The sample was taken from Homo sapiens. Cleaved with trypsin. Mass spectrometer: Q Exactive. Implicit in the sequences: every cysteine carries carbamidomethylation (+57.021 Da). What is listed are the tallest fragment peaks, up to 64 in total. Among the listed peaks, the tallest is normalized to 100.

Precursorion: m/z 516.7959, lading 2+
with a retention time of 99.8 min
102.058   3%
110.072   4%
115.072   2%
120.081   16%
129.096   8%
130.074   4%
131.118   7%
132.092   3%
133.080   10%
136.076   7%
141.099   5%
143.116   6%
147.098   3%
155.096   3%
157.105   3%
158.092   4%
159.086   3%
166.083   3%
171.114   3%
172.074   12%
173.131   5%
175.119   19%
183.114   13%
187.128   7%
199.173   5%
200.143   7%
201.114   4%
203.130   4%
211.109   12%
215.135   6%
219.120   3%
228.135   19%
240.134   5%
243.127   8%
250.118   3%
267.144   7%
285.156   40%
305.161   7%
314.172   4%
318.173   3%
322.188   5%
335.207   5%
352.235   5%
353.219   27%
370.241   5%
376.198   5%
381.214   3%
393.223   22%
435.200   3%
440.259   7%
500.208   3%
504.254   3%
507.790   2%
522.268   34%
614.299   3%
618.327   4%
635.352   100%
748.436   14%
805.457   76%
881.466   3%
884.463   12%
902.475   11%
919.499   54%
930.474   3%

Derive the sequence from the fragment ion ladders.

The precursor sits at m/z 516.7959 with charge 2+, so the neutral mass is 1031.577 Da.

y-ion ladder, read starting at the C-terminus, from H2O plus a proton (19.018):
y1 175.119: +156.101 = R
y2 322.188: +147.069 = F
y3 393.223: +71.035 = A
y4 522.268: +129.045 = E
y5 635.352: +113.084 = L/I
y6 748.436: +113.084 = L/I
y7 805.457: +57.021 = G
y8 919.499: +114.042 = N
End of the y ladder to MH+: 113.09 = L/I

Take a proton (1.007) as the start and read the b series from the N-terminus:
b2 228.135: +227.128 = tentatively A + R, or L/I + N, or Q + V, order unknown
b3 285.156: +57.021 = G

The peptide that matches is INGIIEAFR, with a calculated mass of 1031.576 Da. The ladders do not distinguish L from I.

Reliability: 0.99
Fragment ions:
* 120.081 = immonium F
* 143.116 = internal-GI-CO
* 158.092 = y1-NH3
* 171.114 = internal-GI
* 175.119 = y1
* 211.109 = b2-NH3
* 228.135 = b2
* 267.144 = b3-H2O
* 285.156 = b3
* 305.161 = y2-NH3
* 314.172 = internal-IEA
* 322.188 = y2
* 376.198 = y3-NH3
* 381.214 = b4-NH3
* 393.223 = y3
* 504.254 = y4-H2O
* 507.790 = parent-H2O(2+)
* 522.268 = y4
* 618.327 = y5-NH3
* 635.352 = y5
* 748.436 = y6
* 805.457 = y7
* 902.475 = y8-NH3
* 919.499 = y8